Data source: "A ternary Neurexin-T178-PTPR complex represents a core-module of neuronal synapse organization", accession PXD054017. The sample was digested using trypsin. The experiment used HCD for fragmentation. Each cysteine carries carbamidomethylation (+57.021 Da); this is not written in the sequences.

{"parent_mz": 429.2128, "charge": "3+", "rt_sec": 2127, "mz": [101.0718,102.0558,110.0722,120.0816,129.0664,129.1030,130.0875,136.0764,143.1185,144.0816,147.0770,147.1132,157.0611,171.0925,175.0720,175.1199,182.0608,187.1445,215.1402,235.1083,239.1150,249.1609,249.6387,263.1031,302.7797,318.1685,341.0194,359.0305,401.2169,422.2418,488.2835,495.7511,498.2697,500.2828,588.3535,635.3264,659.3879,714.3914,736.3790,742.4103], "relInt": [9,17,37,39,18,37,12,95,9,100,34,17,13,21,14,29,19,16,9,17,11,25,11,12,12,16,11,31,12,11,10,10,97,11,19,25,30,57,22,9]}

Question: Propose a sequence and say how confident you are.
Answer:
  SSDFLTHPPER - 99%

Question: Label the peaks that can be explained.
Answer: [(175.12, "y1"), (401.22, "y3"), (498.27, "y4"), (249.64, "y4^2"), (635.33, "y5"), (318.17, "y5^2"), (736.38, "y6"), (175.07, "b2"), (157.06, "b2-18"), (147.08, "a2"), (102.06, "immonium E"), (110.07, "immonium H"), (120.08, "immonium F")]

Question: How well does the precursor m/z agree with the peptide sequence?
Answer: Theory gives m/z 429.2106; the error is then +5.2 ppm.

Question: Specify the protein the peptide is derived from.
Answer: Protocadherin gamma-C5 (Pcdhgc5, Q91XW9, Mus musculus), residues 677 to 687; number of other genes with the same peptide: 2.

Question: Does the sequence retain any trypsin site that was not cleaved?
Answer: It has none.